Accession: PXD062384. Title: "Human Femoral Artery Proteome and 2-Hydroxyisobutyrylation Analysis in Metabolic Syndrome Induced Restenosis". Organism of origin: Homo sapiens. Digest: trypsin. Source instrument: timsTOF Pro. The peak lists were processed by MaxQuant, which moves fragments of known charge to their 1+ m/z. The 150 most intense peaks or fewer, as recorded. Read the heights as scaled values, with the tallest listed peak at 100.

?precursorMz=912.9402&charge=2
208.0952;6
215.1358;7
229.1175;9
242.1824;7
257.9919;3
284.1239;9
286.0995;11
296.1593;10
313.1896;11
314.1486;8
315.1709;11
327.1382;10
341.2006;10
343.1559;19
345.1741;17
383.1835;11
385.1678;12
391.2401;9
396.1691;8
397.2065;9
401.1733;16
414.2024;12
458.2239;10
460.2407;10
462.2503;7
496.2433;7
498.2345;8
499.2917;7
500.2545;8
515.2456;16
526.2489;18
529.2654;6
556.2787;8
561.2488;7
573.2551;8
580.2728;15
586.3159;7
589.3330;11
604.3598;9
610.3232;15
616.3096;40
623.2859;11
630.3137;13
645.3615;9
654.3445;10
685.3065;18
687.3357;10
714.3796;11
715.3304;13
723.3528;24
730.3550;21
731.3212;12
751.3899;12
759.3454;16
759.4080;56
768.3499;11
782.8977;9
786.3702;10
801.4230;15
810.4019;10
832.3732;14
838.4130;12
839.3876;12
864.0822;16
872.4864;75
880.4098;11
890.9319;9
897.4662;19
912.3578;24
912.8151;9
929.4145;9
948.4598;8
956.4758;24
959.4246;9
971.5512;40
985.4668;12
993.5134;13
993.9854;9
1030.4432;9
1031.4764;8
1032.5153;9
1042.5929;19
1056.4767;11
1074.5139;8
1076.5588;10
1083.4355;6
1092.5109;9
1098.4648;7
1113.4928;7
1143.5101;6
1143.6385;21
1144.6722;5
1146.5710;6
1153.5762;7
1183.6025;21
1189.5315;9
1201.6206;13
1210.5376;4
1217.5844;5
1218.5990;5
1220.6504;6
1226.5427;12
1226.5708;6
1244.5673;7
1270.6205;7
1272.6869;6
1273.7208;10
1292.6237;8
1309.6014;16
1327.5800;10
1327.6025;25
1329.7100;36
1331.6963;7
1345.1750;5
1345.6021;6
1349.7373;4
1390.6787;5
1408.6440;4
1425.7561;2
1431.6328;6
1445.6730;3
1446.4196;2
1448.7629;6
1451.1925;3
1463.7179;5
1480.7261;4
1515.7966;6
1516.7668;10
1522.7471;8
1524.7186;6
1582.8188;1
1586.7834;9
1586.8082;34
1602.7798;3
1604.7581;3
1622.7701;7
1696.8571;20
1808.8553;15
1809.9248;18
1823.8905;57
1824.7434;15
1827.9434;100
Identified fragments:
y5	462.25
y8	751.39
y9	880.41
y10	993.51
b3	343.16
b4	414.20
b5	515.25
b7	731.32
b8	832.37
b10	1074.51
y4-H2O	345.17
y11-H2O	1076.56
y13-H2O	1292.62
b10-H2O	1056.48
b11-H2O	1143.51
b12-H2O	1244.57
b13-H2O	1345.60
b14-NH3	1445.67
b16-H2O	1602.78
a3	315.17
Candidate sequences:
1) ENVATTDTLESTTVGTSV (90%)
Mods: none; Intensity explained: 12%; Bond coverage: 8 of 17; From protein: Lysine--tRNA ligase (KARS1, Q15046); Taxon: Homo sapiens; Order taken from the database: E1-V3, T6-D7, S11-T13, V14-V18